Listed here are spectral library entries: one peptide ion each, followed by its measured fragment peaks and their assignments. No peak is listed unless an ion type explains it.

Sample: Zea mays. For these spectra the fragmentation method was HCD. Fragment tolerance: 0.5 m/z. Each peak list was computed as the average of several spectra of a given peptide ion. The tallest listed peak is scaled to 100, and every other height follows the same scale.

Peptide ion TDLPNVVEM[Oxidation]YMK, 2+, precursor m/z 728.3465
217.15: 100 [b2] | 278.19: 18 [y2] | 441.28: 24 [y3] | 506.33: 8 [y8-H2O^2] | 523.41: 13 [b5-H2O] | 524.34: 34 [b5-NH3] | 525.33: 14 [b5-NH3 13C] | 588.36: 31 [y4]
589.38: 10 [y4 13C] | 612.42: 7 [a6] | 620.52: 13 [y10^2] | 640.43: 7 [b6] | 699.37: 10 [y5-H2O] | 717.39: 57 [y5] | 718.40: 17 [y5 13C] | 816.45: 88 [y6]
817.45: 29 [y6 13C] | 851.53: 29 [b8-NH3] | 852.50: 12 [b8-NH3 13C] | 915.53: 54 [y7] | 916.51: 30 [y7 13C] | 1012.65: 7 [y8-NH3] | 1029.57: 50 [y8] | 1030.54: 22 [y8 13C]
1126.60: 89 [y9] | 1127.60: 40 [y9 13C]
P(correct): 98%